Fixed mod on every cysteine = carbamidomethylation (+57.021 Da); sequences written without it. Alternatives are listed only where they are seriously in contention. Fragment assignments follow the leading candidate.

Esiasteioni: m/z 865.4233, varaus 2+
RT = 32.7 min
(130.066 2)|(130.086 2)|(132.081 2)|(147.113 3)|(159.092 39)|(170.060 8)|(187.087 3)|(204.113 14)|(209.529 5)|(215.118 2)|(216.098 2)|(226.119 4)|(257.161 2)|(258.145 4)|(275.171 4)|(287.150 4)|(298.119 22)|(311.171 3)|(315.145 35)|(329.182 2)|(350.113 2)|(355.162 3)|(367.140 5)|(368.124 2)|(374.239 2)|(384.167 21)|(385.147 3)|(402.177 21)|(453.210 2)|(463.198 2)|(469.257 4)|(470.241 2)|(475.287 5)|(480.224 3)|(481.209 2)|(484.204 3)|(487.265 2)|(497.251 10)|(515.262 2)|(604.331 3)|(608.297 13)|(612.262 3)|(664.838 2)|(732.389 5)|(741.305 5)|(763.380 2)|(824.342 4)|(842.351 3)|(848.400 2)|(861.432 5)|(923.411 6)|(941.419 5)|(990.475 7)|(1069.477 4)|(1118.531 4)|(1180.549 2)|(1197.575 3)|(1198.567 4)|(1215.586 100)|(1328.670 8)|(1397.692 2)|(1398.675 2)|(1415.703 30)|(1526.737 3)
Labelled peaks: [(147.113, "y1"), (275.171, "y2"), (374.239, "y3"), (475.287, "y4"), (604.331, "y5"), (732.389, "y6"), (861.432, "y7"), (990.475, "y8"), (1118.531, "y9"), (1215.586, "y10"), (608.297, "y10++"), (1328.670, "y11"), (664.838, "y11++"), (1415.703, "y12"), (315.145, "b2"), (402.177, "b3"), (515.262, "b4"), (130.086, "y1-NH3"), (257.161, "y2-H2O"), (258.145, "y2-NH3"), (1197.575, "y10-H2O"), (1198.567, "y10-NH3"), (1397.692, "y12-H2O"), (1398.675, "y12-NH3"), (1526.737, "y13-NH3"), (763.380, "y13-H2O++"), (298.119, "b2-NH3"), (384.167, "b3-H2O"), (385.147, "b3-NH3"), (497.251, "b4-H2O"), (287.150, "a2"), (487.265, "a4"), (216.098, "int(QS)"), (226.119, "int(PQ)"), (311.171, "int(QSL-H2O)"), (329.182, "int(QSL)"), (355.162, "int(PQE)"), (484.204, "int(PQEE)"), (612.262, "int(PQEEQ)"), (741.305, "int(PQEEQE)"), (159.092, "imm W")]
Interpretation: WQSLPQEEQETVQK (confident, 99%)
Mass error: +0.1 ppm
Intensity explained: 82%
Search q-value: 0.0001
Protein's organism: Synechocystis sp.
Measured neutral mass: 1728.832 Da

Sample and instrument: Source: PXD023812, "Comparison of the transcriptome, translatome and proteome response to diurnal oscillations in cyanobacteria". The sample derives from Synechocystis sp. PCC 6803 substr. GT-I. The protein sample was treated with trypsin for digestion. Note that the data were acquired on Q Exactive HF with HCD fragmentation.